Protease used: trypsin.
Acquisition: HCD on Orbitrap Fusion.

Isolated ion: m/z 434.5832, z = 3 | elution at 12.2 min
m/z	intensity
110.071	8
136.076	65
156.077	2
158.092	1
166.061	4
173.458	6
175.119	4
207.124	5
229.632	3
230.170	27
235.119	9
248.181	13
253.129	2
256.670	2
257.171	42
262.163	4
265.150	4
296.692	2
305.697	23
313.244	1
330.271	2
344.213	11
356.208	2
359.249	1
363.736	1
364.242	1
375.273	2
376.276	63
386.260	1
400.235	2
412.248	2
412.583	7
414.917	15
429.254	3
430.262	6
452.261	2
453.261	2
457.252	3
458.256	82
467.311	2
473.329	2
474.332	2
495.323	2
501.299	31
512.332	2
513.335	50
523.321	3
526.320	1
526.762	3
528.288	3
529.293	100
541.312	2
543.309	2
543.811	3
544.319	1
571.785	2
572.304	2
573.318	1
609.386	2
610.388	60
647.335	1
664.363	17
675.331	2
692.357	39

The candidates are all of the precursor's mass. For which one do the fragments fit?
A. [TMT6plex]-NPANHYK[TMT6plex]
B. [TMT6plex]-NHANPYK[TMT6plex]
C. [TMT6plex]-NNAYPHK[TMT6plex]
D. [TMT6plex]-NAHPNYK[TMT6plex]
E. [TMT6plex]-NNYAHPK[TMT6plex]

Option C, [TMT6plex]-NNAYPHK[TMT6plex]. The counts of b and y ions that match are 2 for A, 2 for B, 9 for C, 2 for D and 7 for E.

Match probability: 0.99
Assigned peaks:
  529.293 b3
  458.256 b2
  136.076 imm(Y)
  376.276 y1
  610.388 y3
  513.335 y2
  257.171 y2++
  692.357 b4
  501.299 a3
  230.170 tag ion
  305.697 y3++
  664.363 a4
  344.213 b1
  235.119 internal PH
  110.071 imm(H)
  430.262 a2
  207.124 internal PH-CO
  675.331 b4-NH3
  495.323 y2-H2O
  359.249 y1-NH3